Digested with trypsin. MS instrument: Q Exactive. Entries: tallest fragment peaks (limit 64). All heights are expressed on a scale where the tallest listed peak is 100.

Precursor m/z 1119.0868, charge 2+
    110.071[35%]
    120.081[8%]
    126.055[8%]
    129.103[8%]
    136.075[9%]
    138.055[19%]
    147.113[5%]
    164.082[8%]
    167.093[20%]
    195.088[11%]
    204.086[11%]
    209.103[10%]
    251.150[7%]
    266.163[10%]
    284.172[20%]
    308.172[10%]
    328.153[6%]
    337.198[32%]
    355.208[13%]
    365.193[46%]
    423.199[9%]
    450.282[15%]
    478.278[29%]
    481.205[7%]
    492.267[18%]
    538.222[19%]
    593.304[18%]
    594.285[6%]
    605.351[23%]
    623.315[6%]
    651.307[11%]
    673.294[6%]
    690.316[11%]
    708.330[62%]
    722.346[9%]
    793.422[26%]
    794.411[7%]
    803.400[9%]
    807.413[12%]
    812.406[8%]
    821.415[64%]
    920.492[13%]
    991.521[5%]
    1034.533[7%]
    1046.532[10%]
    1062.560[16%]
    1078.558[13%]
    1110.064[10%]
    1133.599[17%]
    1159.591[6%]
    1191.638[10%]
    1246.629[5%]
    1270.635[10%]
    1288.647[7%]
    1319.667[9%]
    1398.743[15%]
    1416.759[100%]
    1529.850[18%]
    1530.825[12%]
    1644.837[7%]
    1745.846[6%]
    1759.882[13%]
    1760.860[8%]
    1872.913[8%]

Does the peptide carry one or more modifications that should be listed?
No modification to report.

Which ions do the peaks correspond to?
  147.113 y1 +K
  284.172 y2 +H
  355.208 y3 +A
  492.267 y4 +H
  605.351 y5 +L
  807.413 y7 +SD
  920.492 y8 +L
  991.521 y9 +A
  1078.558 y10 +S
  1191.638 y11 +L
  1416.759 y14 +PGA
  1529.850 y15 +L
  1759.882 y17 +DD
  365.193 b4
  478.278 b5 +L
  593.304 b6 +D
  708.330 b7 +D
  821.415 b8 +L
  1046.532 b11 +PGA
  1246.629 b13 +LS
  129.103 y1-H2O
  266.163 y2-H2O
  337.198 y3-H2O
  1398.743 y14-H2O
  690.316 b7-H2O
  803.400 b8-H2O
  450.282 a5
  793.422 a8
  167.093 internal-GH-CO
  195.088 internal-GH
  209.103 internal-HA
  251.150 internal-HL
  308.172 internal-GHL
  423.199 internal-GHLD
  481.205 internal-HLDD
  110.071 imm H

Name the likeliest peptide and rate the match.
{"AVGHLDDLPGALSALSDLHAHK": "confident"}

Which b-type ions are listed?
b4, b5, b6, b7, b8, b11 and b13.